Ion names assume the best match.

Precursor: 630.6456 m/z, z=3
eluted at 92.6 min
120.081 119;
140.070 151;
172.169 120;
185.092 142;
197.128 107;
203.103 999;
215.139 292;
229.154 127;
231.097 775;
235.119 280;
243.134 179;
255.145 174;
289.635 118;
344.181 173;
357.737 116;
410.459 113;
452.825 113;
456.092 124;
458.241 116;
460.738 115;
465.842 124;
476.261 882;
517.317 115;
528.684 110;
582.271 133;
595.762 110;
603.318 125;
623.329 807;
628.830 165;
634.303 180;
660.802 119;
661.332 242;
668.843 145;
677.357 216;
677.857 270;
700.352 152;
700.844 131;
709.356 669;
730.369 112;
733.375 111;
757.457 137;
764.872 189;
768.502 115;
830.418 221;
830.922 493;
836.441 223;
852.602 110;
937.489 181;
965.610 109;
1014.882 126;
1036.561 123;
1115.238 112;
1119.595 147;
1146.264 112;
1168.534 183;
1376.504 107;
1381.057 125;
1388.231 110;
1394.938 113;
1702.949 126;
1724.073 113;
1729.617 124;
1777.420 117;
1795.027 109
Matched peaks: 120.081 immonium F | 203.103 a2 | 215.139 int EL-CO | 231.097 b2 | 235.119 int PH | 243.134 int EL | 255.145 y2-NH3 | 344.181 b3 | 460.738 y8-NH3++ | 476.261 y4 | 582.271 int PHM(+15.99)VT | 623.329 y5 | 634.303 b11++ | 677.357 y12-CH4SO++ | 677.857 y12-CH4SO++ 13C | 700.352 y12-H2O++ | 700.844 y12-NH3++ | 709.356 y12++ | 764.872 y13-H2O++ | 830.418 y14++ | 836.441 y7 | 937.489 y8 | 1036.561 y9 | 1119.595 y10-CH4SO | 1168.534 b10
Hits:
1. TELEPHM(+15.99)VTNVFGFPR (confidence 99%)
PTMs: oxidation on M7; Calculated monoisotopic mass: 1888.9142 Da; Bonds covered: 9 of 15; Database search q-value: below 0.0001; Organism: Chlamydomonas reinhardtii; Measured neutral mass: 1888.915 Da

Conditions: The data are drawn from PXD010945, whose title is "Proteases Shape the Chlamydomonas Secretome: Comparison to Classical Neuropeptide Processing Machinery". The biological material was derived from Chlamydomonas reinhardtii. Recorded for this sample: material: soluble secretome of mating gametes; extract: SDS-PAGE gel slice, tryptic digest. The peptides come from proteins digested with trypsin. Which instrument? Orbitrap Fusion.